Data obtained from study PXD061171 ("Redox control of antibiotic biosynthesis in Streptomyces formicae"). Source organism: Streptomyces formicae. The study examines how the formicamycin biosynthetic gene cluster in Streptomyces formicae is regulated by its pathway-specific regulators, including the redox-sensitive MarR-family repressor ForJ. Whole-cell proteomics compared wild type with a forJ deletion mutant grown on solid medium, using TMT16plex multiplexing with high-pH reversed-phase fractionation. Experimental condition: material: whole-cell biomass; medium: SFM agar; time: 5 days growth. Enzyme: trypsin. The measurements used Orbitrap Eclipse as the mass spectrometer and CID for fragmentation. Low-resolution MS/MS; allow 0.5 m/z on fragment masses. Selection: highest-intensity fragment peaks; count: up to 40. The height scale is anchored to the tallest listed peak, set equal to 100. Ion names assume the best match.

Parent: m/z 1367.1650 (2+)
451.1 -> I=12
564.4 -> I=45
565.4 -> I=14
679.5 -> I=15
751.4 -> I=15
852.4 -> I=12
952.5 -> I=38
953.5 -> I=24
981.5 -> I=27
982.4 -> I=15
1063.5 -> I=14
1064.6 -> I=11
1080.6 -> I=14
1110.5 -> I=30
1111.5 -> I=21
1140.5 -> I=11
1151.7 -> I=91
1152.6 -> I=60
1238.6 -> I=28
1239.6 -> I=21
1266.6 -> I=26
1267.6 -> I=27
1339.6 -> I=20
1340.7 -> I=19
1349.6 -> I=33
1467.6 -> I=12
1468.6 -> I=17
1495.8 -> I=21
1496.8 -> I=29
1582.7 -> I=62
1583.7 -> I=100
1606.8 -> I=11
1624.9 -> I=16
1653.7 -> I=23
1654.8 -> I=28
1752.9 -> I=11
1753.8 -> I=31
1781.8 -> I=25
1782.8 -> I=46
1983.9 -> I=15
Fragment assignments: y1 (451.1), y2 (564.4), y2 iso1 (565.4), y3 (679.5), b4 (751.4), b5 (852.4), y6 (952.5), b6 (981.5), b6 iso1 (982.4), y7-17 (1063.5), y7-17 iso1 (1064.6), y7 (1080.6), b7 (1110.5), b7 iso1 (1111.5), y8 (1151.7), y8 iso1 (1152.6), b8 (1238.6), b8 iso1 (1239.6), y9 (1266.6), b9 (1339.6), b9 iso1 (1340.7), b10 (1467.6), y11 (1495.8), b11 (1582.7), y12-17 (1606.8), b12 (1653.7), b12 iso1 (1654.8), y13 (1752.9), a13 (1753.8), b13 (1781.8)
Top hit: (tmtpro)-STEETEEQTQDAQGSEDLK(tmtpro), 99%
PTMs: a TMTpro tag on the N-terminus and a TMTpro tag on K19
Molecular formula: C99[13C]14H183N25[15N]4O48
Matched intensity: 71%
Cleavages seen: 13 of 18
Taxon: Streptomyces formicae
Observed mass: 2732.315 Da